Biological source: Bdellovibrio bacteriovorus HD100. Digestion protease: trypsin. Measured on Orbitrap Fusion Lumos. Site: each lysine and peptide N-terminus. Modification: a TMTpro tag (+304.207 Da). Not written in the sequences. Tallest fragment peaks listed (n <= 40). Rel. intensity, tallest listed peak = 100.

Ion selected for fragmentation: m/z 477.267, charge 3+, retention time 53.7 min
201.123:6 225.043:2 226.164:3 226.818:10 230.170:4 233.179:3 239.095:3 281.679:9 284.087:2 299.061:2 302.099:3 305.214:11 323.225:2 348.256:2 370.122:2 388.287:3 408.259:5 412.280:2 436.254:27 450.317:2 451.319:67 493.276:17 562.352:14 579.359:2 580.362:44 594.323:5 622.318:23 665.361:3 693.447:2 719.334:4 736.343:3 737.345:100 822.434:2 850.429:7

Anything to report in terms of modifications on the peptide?
No modifications to list.

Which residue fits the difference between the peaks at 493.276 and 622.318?
Delta = 129.042; match: glutamate (E) (residue mass 129.043).

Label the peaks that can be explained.
226.164 y1++
281.679 y2-H2O++
284.087 internal-GED-H2O
302.099 internal-GED
305.214 intact tag
408.259 a1
436.254 b1
451.319 y1
493.276 b2
562.352 y2-H2O
580.362 y2
594.323 a3
622.318 b3
693.447 y3
719.334 b4-H2O
737.345 b4
822.434 a5
850.429 b5

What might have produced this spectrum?
MGEDLEK
Probability correct: 99%